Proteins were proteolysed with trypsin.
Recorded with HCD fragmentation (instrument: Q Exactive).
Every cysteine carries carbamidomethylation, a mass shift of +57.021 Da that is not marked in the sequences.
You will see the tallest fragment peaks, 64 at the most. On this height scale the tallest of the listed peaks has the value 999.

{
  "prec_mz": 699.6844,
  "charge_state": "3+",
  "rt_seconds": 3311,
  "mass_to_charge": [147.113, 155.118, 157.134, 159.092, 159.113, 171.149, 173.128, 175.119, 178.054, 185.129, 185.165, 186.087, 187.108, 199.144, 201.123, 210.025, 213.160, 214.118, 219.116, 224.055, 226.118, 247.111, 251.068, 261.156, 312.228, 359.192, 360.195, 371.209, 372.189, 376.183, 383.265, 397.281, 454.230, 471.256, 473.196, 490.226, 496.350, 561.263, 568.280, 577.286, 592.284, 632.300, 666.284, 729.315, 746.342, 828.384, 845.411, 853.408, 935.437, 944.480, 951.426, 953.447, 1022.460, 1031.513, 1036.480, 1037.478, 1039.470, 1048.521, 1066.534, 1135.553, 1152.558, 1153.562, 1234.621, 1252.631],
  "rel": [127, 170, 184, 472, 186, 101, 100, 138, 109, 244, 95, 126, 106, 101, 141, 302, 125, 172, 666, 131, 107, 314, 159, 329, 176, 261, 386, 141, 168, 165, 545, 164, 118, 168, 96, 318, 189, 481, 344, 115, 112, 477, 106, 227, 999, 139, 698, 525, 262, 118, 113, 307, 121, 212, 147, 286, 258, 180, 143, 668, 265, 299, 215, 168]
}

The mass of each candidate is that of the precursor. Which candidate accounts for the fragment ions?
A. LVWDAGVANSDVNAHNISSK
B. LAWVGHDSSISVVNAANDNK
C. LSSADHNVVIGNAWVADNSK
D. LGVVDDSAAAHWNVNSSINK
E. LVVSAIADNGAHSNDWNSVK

B = LAWVGHDSSISVVNAANDNK.

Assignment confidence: very high
Fragment matches: 147.113 [y1] | 157.134 [a2] | 159.092 [immonium W] | 159.113 [internal-SV-CO] | 171.149 [internal-VV-CO] | 173.128 [internal-SI-CO] | 185.129 [b2] | 186.087 [internal-NA] | 187.108 [internal-SV] | 199.144 [internal-VV] | 201.123 [internal-SI] | 214.118 [internal-VN] | 261.156 [y2] | 371.209 [b3] | 376.183 [y3] | 473.196 [y4-NH3] | 490.226 [y4] | 561.263 [y5] | 568.280 [b11-H2O^2+] | 577.286 [b11^2+] | 632.300 [y6] | 729.315 [y7-NH3] | 746.342 [y7] | 828.384 [y8-NH3] | 845.411 [y8] | 935.437 [b9-H2O] | 944.480 [y9] | 953.447 [b9] | 1031.513 [y10] | 1048.521 [b10-H2O] | 1066.534 [b10] | 1135.553 [b11-H2O] | 1153.562 [b11] | 1234.621 [b12-H2O] | 1252.631 [b12]